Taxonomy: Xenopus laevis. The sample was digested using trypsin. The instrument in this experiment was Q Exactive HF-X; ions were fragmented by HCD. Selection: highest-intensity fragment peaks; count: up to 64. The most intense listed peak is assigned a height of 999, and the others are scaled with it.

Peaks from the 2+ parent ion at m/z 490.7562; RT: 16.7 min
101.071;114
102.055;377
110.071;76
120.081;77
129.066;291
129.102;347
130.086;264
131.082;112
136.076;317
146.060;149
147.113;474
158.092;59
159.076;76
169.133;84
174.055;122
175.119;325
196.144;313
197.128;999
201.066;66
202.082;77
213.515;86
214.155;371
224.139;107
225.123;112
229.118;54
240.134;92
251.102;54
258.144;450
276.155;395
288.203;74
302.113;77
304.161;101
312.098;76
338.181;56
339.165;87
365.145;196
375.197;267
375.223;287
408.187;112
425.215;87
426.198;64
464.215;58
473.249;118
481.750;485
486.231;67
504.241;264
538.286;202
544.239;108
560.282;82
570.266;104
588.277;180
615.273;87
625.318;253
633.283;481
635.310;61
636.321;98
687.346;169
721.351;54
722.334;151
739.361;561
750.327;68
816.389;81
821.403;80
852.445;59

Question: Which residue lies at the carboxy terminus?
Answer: Lysine [K].

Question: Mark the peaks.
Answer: 147.113 y1 +K | 276.155 y2 +E | 375.223 y3 +V | 538.286 y4 +Y | 625.318 y5 +S | 739.361 y6 +N | 852.445 y7 +I | 129.102 y1-H2O | 130.086 y1-NH3 | 258.144 y2-H2O | 304.161 y5-H2O 2+ | 721.351 y6-H2O | 722.334 y6-NH3 | 224.139 b2-H2O | 225.123 b2-NH3 | 338.181 b3-H2O | 339.165 b3-NH3 | 425.215 b4-H2O | 426.198 b4-NH3 | 588.277 b5-H2O | 687.346 b6-H2O | 816.389 b7-H2O | 101.071 a1 | 214.155 a2 | 481.750 precursor-H2O 2+ | 202.082 int NS | 229.118 int VE | 251.102 int SY | 365.145 int NSY | 464.215 int NSYV | 102.055 imm E | 136.076 imm Y

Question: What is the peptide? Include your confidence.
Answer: QINSYVEK
Probability: 99%